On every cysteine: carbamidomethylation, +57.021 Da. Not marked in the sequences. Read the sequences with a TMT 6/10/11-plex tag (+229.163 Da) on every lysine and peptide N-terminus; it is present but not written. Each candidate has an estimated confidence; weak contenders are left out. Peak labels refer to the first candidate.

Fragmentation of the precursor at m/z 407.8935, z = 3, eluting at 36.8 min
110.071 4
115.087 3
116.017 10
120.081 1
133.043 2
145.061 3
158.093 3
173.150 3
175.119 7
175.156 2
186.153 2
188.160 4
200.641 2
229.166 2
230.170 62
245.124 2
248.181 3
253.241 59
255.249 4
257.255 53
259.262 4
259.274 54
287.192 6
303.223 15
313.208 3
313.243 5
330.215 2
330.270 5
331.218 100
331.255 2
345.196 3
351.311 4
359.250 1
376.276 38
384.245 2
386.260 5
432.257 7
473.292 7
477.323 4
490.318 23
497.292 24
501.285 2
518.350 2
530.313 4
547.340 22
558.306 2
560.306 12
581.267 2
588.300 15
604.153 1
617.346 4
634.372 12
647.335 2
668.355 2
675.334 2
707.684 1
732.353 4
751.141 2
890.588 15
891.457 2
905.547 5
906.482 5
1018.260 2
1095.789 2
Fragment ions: 133.043 [imm(C(cam))] | 230.170 [intact tag] | 303.223 [a1] | 331.218 [b1] | 359.250 [y1-NH3] | 376.276 [y1] | 473.292 [y2-NH3] | 490.318 [y2] | 530.313 [y3-NH3] | 547.340 [y3] | 560.306 [a3] | 588.300 [b3] | 617.346 [y4-NH3] | 634.372 [y4] | 647.335 [a4] | 675.334 [b4] | 732.353 [b5] | 891.457 [y6]
Peptide call: TPCSGNK (99%)
Modifications: only the fixed ones
Molecular formula: C45[13C]8H90N12[15N]2O16S
Calculated monoisotopic mass: 1220.6589 Da
Precursor error: -0.2 ppm
Share of listed intensity explained: 49%
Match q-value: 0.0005
Observed mass: 1220.659 Da
Order taken from the database: P2-C3

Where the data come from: This one is from Mytilus galloprovincialis. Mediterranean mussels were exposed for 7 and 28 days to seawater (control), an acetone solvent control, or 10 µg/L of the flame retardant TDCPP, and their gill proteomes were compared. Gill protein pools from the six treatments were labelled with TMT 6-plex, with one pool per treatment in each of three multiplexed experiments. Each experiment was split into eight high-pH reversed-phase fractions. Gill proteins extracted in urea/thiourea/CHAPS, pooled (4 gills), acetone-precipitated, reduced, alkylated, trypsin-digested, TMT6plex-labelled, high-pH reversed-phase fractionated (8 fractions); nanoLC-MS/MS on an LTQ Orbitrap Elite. The sample: run type: fraction series; material: gills; mixed conditions: control, solvent control (acetone) and TDCPP 10 µg/L at 7 and 28 days; extract: high pH reversed-phase peptide fraction; fraction: fraction 5. Protein cleavage by trypsin. Run on LTQ Orbitrap Elite.